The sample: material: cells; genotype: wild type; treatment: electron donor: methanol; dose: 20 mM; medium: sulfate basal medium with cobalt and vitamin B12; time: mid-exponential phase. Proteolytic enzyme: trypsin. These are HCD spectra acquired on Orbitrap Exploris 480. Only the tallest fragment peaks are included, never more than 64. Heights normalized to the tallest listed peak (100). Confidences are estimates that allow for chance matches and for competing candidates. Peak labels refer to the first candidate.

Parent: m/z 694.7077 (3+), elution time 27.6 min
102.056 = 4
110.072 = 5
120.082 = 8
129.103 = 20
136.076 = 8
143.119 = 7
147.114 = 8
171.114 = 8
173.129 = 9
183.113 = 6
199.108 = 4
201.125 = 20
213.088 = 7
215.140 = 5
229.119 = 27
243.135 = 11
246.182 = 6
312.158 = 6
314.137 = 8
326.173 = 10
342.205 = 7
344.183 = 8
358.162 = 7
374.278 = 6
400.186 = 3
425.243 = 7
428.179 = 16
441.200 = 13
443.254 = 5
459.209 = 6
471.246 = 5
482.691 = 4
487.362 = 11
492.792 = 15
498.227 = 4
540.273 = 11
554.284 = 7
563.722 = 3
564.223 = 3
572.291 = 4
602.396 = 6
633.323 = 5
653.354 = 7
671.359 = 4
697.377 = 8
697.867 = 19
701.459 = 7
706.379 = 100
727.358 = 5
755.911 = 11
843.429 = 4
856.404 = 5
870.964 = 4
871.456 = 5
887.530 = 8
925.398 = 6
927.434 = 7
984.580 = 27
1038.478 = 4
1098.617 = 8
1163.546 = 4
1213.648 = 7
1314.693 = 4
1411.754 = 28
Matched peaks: [(147.114, "y1 +K"), (246.182, "y2 +V"), (374.278, "y3 +K"), (487.362, "y4 +I"), (602.396, "y5 +D"), (701.459, "y6 +V"), (887.530, "y8 +GE"), (984.580, "y9 +P"), (492.792, "y9^2"), (1098.617, "y10 +N"), (1213.648, "y11 +D"), (1314.693, "y12 +T"), (1411.754, "y13 +P"), (706.379, "y13^2"), (755.911, "y14^2 +V"), (870.964, "y16^2 +ET"), (229.119, "b2 +ID"), (342.205, "b3 +I"), (471.246, "b4 +E"), (572.291, "b5 +T"), (671.359, "b6 +V"), (129.103, "y1-H2O"), (697.377, "y13-H2O^2"), (697.867, "y13-NH3^2"), (554.284, "b5-H2O"), (653.354, "b6-H2O"), (201.125, "a2"), (443.254, "a4"), (171.114, "int PT-CO"), (199.108, "int PT"), (215.140, "int IE-CO"), (243.135, "int IE"), (314.137, "int PTD"), (326.173, "int IET-H2O"), (344.183, "int IET"), (358.162, "int DIE"), (428.179, "int PTDN"), (459.209, "int DIET"), (102.056, "imm. E")]
Putative peptide: IDIETVPTDNPGEVDIKVK - secure, 99%
Modifications: none
Theoretical neutral mass: 2081.0892 Da
Bond coverage: 16 of 18
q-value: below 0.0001
Source protein: Outer membrane protein assembly factor BamA (bamA, A0A4P6HHS7)
Position in protein: 535-553
Observed mass: 2081.101 Da
Order taken from the database: I1-D2, G12-E13